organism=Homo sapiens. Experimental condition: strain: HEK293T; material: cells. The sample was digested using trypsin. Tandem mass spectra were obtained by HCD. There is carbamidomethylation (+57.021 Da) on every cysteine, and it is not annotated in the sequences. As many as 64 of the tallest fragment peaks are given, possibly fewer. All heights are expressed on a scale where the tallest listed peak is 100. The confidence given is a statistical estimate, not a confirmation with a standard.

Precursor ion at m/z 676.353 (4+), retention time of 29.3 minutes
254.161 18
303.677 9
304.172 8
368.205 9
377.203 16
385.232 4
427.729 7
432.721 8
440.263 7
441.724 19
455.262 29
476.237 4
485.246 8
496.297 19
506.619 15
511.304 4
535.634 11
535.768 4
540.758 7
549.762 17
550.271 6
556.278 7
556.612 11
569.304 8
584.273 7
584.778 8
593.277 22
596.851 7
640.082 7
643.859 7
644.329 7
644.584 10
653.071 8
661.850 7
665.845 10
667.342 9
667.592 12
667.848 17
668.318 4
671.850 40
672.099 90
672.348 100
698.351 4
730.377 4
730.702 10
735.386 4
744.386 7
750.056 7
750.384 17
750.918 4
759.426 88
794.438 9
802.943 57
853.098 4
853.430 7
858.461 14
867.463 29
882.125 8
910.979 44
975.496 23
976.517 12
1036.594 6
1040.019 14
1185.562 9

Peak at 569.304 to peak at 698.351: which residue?
It works out to 129.047, which fits glutamate (E) (residue mass 129.043).

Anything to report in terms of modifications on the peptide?
Negative.

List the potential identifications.
RPNKQEESESPVERPLKENPPNK
Assignment confidence: 0.99

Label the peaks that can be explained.
  672.348 p-NH3⁴⁺ iso1
  672.099 p-NH3⁴⁺
  759.426 y13²⁺
  802.943 y14²⁺
  910.979 y16²⁺
  671.850 p-H2O⁴⁺
  455.262 y4
  867.463 y15²⁺
  975.496 y17²⁺
  593.277 b10²⁺
  496.297 b4
  441.724 b7²⁺
  254.161 b2
  750.384 b19³⁺ iso1
  549.762 b9²⁺
  377.203 b6²⁺
  506.619 y13³⁺
  1040.019 y18²⁺
  858.461 y15-H2O²⁺
  535.634 y14³⁺
  556.612 b14³⁺ iso1
  794.438 y14-NH3²⁺
  1185.562 b10
  368.205 b3
  303.677 b5-H2O²⁺
  584.778 b10-H2O²⁺ iso1
  304.172 b5-NH3²⁺
  432.721 b7-H2O²⁺
  569.304 y5
  485.246 b8²⁺
  750.056 b19³⁺
  596.851 y10²⁺
  584.273 b10-H2O²⁺
  540.758 b9-H2O²⁺
  556.278 b14³⁺
  1036.594 y9
  476.237 b8-H2O²⁺
  750.918 y13-NH3²⁺
  698.351 y6
  735.386 b6-H2O

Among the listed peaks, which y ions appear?
y4, y5, y6, y9, y10, y13, y14, y15, y16, y17 and y18.